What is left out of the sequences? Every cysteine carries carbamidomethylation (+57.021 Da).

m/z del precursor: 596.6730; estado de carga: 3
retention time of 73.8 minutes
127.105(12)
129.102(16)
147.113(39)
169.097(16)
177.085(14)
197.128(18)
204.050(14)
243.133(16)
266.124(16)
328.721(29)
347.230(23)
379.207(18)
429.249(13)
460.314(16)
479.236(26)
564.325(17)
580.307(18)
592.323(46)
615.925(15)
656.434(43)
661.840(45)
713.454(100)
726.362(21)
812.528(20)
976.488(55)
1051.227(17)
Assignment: VNAGHIPATDVGPVISIK, 90%
Mods: none
Precursor mass error: +1.7 ppm
Bonds covered: 8 of 17
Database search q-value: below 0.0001
Protein: Probable methylmalonate-semialdehyde/malonate-semialdehyde dehydrogenase [acylating], mitochondrial (LOC113496236, A0A7E5VSR9)
Taxon: Trichoplusia ni
Measured neutral mass: 1786.997 Da
Ions assigned:
ion	m/z
y1	147.11
y3	347.23
y4	460.31
y6	656.43
y6++	328.72
y7	713.45
y8	812.53
b5	479.24
b6	592.32
b10	976.49
y1-H2O	129.10
a6	564.33
internal PA	169.10
internal PV	197.13
internal AGH	266.12
internal AGHI	379.21

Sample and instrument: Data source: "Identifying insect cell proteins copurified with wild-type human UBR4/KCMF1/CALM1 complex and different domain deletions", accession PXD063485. Sample source (organism): Trichoplusia ni. Recorded for this sample: strain: High Five cells; material: purified recombinant human UBR4/KCMF1/CALM1 complex with copurified insect proteins; extract: HisTrap affinity and size-exclusion purification. Proteolysis: trypsin. Acquisition details: instrument Orbitrap Exploris 480, fragmentation HCD.